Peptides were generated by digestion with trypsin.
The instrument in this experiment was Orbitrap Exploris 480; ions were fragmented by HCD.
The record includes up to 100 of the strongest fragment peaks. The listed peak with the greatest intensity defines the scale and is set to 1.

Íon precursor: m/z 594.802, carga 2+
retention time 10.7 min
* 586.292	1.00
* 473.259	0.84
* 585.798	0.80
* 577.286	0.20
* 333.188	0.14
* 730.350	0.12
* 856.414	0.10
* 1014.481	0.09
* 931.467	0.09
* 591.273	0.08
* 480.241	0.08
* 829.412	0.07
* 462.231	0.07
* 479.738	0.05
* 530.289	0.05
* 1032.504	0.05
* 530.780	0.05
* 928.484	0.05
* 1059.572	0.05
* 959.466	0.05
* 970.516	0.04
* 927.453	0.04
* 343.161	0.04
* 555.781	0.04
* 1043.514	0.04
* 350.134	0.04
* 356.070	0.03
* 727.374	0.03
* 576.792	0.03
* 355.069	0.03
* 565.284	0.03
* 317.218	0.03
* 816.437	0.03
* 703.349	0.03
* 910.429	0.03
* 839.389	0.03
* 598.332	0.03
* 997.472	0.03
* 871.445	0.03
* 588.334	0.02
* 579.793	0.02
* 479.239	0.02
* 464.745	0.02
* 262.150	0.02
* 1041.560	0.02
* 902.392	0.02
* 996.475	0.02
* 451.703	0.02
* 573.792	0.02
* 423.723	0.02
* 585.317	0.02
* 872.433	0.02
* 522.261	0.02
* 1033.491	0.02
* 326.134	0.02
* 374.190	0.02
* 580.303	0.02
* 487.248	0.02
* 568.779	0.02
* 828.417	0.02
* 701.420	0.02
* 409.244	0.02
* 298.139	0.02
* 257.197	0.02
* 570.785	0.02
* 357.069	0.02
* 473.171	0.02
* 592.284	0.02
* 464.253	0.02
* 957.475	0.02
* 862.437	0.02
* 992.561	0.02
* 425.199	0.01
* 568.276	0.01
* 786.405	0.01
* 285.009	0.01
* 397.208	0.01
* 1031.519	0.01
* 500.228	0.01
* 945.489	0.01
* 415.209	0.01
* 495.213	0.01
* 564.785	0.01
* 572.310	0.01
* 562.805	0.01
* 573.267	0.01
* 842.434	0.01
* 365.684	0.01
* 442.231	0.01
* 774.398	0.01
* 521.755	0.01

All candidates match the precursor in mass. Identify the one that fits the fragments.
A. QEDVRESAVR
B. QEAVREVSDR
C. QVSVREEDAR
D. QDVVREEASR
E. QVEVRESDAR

Chosen: D (QDVVREEASR).

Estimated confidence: 99%
Interpreted peaks: 262.150 -> y2; 326.134 -> b3-NH3; 333.188 -> y3; 343.161 -> b3; 374.190 -> y6++; 415.209 -> y7-NH3++; 423.723 -> y7++; 425.199 -> b4-NH3; 442.231 -> b4; 462.231 -> y4; 464.253 -> y8-H2O++; 464.745 -> y8-NH3++; 473.259 -> y8++; 522.261 -> y9-NH3++; 573.267 -> y5-H2O; 585.798 -> parent-H2O++; 586.292 -> parent-NH3++; 591.273 -> y5; 598.332 -> b5; 727.374 -> b6; 730.350 -> y6-NH3; 828.417 -> a7; 829.412 -> y7-NH3; 839.389 -> b7-NH3; 856.414 -> b7; 910.429 -> b8-NH3; 927.453 -> b8; 928.484 -> y8-NH3; 996.475 -> b9-H2O; 997.472 -> b9-H2O isotope; 1014.481 -> b9; 1043.514 -> y9-NH3